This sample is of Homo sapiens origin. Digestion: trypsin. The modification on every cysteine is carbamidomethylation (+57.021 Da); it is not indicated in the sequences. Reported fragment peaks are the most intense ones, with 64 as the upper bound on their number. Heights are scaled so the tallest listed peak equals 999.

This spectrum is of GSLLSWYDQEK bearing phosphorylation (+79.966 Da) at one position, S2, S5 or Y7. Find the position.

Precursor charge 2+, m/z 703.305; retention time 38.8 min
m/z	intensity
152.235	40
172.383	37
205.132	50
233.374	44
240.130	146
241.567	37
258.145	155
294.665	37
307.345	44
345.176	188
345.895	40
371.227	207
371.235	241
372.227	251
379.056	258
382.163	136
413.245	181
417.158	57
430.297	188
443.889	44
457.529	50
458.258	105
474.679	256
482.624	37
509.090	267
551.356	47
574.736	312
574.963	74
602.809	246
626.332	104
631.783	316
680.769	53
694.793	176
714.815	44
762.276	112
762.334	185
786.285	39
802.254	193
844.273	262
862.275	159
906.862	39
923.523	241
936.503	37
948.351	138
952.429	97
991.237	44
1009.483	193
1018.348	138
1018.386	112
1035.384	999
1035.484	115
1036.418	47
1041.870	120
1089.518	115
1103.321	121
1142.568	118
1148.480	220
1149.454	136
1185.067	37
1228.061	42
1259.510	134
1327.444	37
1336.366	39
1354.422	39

Compatible with y6²⁺ at 474.679, y5 at 762.276 and y6 at 948.351: Y7. Not compatible: S5. Localization to Y7 is in line with y6²⁺ at 474.679, y8²⁺ at 574.736 and y7 at 1035.384; localization to S2 is not. Modified at Y7: GSLLSWY[+79.9663]DQEK.

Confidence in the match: confident
Marked peaks:
mz,ion
762.276,y5
948.351,y6
474.679,y6²⁺
1035.384,y7
1148.480,y8
574.736,y8²⁺
258.145,b3
371.227,b4
458.258,b5
1259.510,b10
1018.348,y7-NH3
240.130,b3-H2O
626.332,b6-H2O
694.793,p-NH3²⁺